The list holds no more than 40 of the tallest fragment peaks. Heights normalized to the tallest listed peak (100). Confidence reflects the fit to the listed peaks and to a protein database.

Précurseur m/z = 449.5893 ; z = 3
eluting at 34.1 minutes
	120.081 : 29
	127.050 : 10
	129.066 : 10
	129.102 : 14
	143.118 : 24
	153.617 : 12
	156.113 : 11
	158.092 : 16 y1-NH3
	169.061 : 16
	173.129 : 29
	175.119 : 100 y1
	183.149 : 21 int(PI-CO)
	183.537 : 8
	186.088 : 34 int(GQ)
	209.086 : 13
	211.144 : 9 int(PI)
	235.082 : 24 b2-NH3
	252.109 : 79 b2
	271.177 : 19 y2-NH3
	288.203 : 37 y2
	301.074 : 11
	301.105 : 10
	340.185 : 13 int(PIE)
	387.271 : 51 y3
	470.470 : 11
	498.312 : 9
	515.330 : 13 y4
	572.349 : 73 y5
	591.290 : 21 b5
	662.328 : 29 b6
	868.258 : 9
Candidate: NHPIEAIGQVLR
Match confidence: 99%
Close rivals: none in contention
Modified residues: none; Chemical formula: C59H99N19O17; Cleavages seen: 8 of 11; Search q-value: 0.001; From protein: Ketol-acid reductoisomerase (NADP(+)) (ilvC, A0AAW7IK02); Location: 469-480; Stretches of unproven order: N1-H2, P3-E5

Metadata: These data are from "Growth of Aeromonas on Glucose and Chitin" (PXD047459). Organisms in this study: Aeromonas bestiarum and Aeromonas rivuli. Cell pellets were lysed with beads and sonication; proteins from cells or supernatant were TCA precipitated, reduced, alkylated and trypsin digested, then HLB desalted. NanoLC C18 with a 240 min gradient on a Q Exactive Plus, DDA top10 HCD, duplicate injections. Experimental condition: strain: DSM 13956; material: culture supernatant (secretome); medium: M9 minimal medium with amorphous chitin 0.5 g/L. Digest: trypsin. How were the ions fragmented? By HCD.